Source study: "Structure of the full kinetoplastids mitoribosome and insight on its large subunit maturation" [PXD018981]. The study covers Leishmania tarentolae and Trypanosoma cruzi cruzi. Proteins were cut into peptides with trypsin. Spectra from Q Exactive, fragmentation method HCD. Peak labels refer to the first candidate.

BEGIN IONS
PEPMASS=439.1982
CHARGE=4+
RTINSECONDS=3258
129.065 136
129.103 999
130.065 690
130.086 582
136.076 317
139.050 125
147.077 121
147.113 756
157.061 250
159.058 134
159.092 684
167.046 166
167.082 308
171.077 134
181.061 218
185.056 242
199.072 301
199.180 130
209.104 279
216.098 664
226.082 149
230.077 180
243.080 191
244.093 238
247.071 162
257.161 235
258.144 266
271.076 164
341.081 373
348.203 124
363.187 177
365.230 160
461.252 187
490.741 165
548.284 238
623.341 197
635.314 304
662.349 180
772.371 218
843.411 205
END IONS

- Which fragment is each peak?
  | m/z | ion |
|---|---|
| 147.11 | y1 +K |
| 461.25 | y3 +WQ |
| 548.28 | y4 +S |
| 635.31 | y5 +S |
| 772.37 | y6 +H |
| 843.41 | y7 +A |
| 490.74 | y8^2+ +H |
| 244.09 | b2 +NE |
| 129.10 | y1-H2O |
| 130.09 | y1-NH3 |
| 257.16 | y2-H2O |
| 258.14 | y2-NH3 |
| 226.08 | b2-H2O |
| 216.10 | a2 |
| 209.10 | HA internal |
| 230.08 | ND internal |
| 159.09 | imm. W |

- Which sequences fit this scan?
  NEMNDGLHAHSSWQK (99%)